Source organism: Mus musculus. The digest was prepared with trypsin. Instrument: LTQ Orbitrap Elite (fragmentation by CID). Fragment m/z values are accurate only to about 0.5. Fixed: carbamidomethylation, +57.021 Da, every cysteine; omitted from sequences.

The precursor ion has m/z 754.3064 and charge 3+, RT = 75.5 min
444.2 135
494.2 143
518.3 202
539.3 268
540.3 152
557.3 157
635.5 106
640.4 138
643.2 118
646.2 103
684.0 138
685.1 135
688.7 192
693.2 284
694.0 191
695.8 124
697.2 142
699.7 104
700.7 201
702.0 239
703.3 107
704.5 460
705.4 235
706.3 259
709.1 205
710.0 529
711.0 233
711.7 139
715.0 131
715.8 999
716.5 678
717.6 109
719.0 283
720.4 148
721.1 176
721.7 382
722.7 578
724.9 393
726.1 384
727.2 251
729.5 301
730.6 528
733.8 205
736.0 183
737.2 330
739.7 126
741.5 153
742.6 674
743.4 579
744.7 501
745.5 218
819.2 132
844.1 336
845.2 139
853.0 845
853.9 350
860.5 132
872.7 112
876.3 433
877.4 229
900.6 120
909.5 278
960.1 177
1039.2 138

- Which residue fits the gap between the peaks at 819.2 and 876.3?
  The interval measures 57.1 and matches glycine (G), residue mass 57.0.

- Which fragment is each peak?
  518.3 y4; 704.5 y6 +GE; 819.2 y7 +D; 876.3 y8 +G; 853.0 y14++; 909.5 y15++ +L; 960.1 y16++ +T; 444.2 b4; 557.3 b5 +L; 872.7 b15++; 539.3 b5-H2O; 730.6 b13-H3PO4++; 705.4 y6 isotope; 877.4 y8 isotope

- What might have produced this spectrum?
  DNLTLWTS[Phospho]DMQGDGEEQNK
Reliability: probable, 90%
Lower-ranked matches: DNLTLWT[Phospho]SDMQGDGEEQNK [outside chance, 10%]
Localization is not certain.